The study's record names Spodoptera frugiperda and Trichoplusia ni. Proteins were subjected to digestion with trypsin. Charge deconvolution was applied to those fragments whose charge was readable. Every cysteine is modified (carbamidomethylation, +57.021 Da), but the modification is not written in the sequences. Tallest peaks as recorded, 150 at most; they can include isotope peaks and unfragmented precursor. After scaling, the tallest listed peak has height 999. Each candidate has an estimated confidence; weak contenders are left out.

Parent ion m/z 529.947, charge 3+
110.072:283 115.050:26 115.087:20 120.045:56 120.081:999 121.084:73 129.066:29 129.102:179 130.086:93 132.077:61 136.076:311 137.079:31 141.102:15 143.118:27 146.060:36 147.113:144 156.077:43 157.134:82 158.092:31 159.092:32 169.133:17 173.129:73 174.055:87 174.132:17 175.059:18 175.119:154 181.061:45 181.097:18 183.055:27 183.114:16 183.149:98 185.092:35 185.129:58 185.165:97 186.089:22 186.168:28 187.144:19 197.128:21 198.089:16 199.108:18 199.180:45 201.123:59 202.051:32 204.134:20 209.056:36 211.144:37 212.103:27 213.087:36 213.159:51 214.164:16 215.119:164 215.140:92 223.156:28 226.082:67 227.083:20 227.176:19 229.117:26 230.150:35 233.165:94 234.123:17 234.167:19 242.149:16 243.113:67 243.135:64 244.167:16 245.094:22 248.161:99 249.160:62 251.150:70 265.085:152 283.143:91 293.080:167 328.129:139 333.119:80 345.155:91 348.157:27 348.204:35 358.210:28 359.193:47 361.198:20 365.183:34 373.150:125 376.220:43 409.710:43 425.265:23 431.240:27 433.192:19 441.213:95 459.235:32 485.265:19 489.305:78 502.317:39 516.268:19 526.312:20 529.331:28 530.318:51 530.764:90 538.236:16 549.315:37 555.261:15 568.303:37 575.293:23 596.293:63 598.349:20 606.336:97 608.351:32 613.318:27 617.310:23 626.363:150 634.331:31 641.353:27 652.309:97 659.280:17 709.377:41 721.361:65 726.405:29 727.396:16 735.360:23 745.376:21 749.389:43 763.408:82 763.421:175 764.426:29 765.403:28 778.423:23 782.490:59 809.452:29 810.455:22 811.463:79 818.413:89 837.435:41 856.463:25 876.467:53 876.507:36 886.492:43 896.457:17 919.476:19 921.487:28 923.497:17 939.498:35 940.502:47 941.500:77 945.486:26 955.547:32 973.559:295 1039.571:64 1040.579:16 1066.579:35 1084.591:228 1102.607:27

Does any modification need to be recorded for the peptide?
Yes, it carries cyclisation to pyroglutamate on the N-terminus.

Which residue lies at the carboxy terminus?
That is lysine (K).

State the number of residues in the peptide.
Number of residues: 13.

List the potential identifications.
1. [Gln->pyro-Glu]-QNFLEPLHHLQTK: high, 99%

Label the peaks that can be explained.
110.07: immonium H
120.08: immonium F
121.08: immonium F M+1
129.10: y1-H2O
130.09: y1-NH3
147.11: y1
198.09: a2
209.06: b2-NH3
226.08: b2
230.15: y2-H2O
248.16: y2
345.16: a3
348.20: PLH internal
358.21: y3-H2O
359.19: y3-NH3
373.15: b3
376.22: y3
485.27: PLHH internal
489.31: y4
516.27: HHLQ internal
598.35: PLHHL internal
608.35: y10^2
626.36: y5
721.36: b12^2
726.41: PLHHLQ internal
763.42: y6
764.43: y6 M+1
876.51: y7
955.55: y8-H2O
973.56: y8
1084.59: y9-H2O
1102.61: y9